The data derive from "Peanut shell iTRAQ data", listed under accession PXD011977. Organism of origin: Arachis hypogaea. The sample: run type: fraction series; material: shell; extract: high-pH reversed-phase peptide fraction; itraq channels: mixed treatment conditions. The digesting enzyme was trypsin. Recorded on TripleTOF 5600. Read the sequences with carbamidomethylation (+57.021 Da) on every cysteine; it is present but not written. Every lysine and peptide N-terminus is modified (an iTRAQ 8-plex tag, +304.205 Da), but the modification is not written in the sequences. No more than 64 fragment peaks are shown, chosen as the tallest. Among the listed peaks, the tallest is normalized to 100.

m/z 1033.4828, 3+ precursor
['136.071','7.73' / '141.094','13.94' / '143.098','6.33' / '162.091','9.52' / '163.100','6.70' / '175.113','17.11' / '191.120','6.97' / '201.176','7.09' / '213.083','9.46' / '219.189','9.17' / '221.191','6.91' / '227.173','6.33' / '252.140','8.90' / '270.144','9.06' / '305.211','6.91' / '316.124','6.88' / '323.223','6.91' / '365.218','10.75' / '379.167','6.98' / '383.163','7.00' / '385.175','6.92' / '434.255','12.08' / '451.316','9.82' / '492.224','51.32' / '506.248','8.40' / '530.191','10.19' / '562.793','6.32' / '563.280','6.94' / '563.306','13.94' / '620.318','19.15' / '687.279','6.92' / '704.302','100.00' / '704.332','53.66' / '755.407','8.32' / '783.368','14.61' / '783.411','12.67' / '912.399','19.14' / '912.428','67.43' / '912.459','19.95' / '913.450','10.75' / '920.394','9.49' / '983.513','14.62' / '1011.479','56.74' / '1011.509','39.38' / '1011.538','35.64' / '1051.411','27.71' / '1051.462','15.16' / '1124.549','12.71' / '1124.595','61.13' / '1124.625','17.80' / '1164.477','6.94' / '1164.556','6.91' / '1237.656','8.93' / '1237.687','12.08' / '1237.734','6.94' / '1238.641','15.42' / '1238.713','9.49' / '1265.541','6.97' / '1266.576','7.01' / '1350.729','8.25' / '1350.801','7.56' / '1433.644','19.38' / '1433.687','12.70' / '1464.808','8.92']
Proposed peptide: EEGYEVILINSNPATIMTDPDMADR, probability 0.99
Modified residues: only the fixed ones | Elemental formula: C125[13C]7H212N33[15N]O47S2 | Error: -20.2 ppm | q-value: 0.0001 | Neutral mass: 3097.427 Da
Marked peaks: y4 = 492.224, y6 = 704.302, y8 = 920.394, y9 = 1051.411, y11 = 1265.541, y13 = 1433.644, b1 = 434.255, b2 = 563.306, b3 = 620.318, b4 = 783.368, b5 = 912.428, b6 = 1011.479, b7 = 1124.595, b8 = 1237.656, b9 = 1350.729, b10 = 1464.808, y6-NH3 = 687.279, internal PAT = 270.144, internal NSN = 316.124, internal PDMAD = 530.191, tag ion = 305.211